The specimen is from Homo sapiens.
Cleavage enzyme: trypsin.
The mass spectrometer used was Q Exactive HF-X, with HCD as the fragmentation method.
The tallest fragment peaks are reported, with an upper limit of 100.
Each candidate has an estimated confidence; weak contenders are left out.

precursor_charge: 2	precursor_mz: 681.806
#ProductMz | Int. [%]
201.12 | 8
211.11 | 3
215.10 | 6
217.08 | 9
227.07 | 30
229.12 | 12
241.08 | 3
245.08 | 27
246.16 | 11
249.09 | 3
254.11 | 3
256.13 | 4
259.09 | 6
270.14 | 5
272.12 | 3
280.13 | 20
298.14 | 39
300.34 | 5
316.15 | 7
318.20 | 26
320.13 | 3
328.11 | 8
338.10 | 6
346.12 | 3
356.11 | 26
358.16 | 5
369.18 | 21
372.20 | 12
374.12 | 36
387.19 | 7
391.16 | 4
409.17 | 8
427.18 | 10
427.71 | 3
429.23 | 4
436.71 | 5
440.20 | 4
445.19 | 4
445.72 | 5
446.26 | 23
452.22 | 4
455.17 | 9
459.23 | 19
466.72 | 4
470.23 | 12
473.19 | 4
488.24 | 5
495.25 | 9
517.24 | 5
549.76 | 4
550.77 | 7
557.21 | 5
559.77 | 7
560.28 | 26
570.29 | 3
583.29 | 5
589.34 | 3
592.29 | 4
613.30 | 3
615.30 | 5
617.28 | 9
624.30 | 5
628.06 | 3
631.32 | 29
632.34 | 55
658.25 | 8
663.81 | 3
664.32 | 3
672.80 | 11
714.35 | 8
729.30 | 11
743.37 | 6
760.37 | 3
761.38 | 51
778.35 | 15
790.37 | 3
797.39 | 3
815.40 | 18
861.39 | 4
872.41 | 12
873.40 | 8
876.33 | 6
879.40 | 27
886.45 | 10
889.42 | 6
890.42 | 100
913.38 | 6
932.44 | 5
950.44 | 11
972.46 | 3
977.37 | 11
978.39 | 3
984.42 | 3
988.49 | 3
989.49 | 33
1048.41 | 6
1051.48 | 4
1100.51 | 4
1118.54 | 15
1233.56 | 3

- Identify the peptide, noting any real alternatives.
  - EDEVEEWQHR[Label:13C(6)] - 99%

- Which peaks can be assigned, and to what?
  - 318.20: y2 +HR[Label:13C(6)]
- 446.26: y3 +Q
- 632.34: y4 +W
- 761.38: y5 +E
- 890.42: y6 +E
- 445.72: y6^2
- 989.49: y7 +V
- 495.25: y7^2
- 1118.54: y8 +E
- 559.77: y8^2
- 1233.56: y9 +D
- 617.28: y9^2
- 245.08: b2 +ED
- 374.12: b3 +E
- 473.19: b4 +V
- 429.23: y3-NH3
- 743.37: y5-H2O
- 872.41: y6-H2O
- 873.40: y6-NH3
- 436.71: y6-H2O^2
- 972.46: y7-NH3
- 1100.51: y8-H2O
- 550.77: y8-H2O^2
- 227.07: b2-H2O
- 356.11: b3-H2O
- 455.17: b4-H2O
- 217.08: a2
- 346.12: a3
- 445.19: a4
- 672.80: prec-H2O^2
- 201.12: EV-CO internal
- 211.11: EV-H2O internal
- 229.12: EV internal
- 241.08: EE-H2O internal
- 259.09: EE internal
- 358.16: EVE internal

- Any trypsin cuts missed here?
  No missed cleavages.

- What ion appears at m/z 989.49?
  The ion y7 gives the peak at m/z 989.49; it corresponds to the last 7 residues (VEEWQHR), charge 1+.

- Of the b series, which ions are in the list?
  b2, b3 and b4.